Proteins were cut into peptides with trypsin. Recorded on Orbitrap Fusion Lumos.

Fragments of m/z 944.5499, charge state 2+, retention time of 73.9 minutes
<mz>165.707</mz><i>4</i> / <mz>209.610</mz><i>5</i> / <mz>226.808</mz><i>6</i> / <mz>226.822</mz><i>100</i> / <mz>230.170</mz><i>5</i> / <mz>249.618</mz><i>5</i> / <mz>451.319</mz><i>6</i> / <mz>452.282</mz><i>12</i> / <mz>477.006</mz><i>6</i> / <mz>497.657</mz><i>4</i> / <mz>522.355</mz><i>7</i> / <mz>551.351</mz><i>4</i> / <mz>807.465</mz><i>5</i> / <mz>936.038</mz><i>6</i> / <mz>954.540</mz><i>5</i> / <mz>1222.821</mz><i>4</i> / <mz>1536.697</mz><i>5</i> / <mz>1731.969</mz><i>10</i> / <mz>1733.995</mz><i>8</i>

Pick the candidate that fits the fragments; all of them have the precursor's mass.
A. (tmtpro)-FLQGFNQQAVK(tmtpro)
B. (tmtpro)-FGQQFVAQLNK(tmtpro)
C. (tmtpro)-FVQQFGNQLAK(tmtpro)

Choose C, (tmtpro)-FVQQFGNQLAK(tmtpro).

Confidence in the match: secure
Peak identities: 451.32 y1+, 522.36 y2+, 452.28 b1+, 551.35 b2+, 807.47 b4+, 954.54 b5+, 936.04 precursor-NH3++